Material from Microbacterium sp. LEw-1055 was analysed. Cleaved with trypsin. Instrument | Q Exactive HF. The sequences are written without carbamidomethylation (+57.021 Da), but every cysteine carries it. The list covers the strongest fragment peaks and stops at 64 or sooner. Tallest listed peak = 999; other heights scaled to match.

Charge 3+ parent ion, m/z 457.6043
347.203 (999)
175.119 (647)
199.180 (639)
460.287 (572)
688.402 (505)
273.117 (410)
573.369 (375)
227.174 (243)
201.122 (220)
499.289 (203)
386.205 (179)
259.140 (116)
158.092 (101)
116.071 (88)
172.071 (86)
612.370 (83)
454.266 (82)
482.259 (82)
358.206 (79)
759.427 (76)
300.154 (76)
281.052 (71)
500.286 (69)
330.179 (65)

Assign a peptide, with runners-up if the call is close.
IITGNLADLIATR
How sure: very high, 99%
Other possibilities: none in contention

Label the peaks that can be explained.
158.092 y1-17; 172.071 int GN; 175.119 y1; 199.180 a2; 227.174 b2; 259.140 y2-17; 273.117 int TGN; 300.154 int LAD; 330.179 y3-17; 347.203 y3; 386.205 int ITGN; 460.287 y4; 482.259 b5-17; 499.289 b5; 573.369 y5; 612.370 b6; 688.402 y6; 759.427 y7

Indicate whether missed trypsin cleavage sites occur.
No missed sites.

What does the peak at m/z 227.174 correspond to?
That's b2 at m/z 227.174, in other words the first 2 residues (II), charge 1+.

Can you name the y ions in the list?
y1, y3, y4, y5, y6 and y7.

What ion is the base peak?
The m/z 347.203 peak is y3, meaning the last 3 residues (ATR), charge 1+.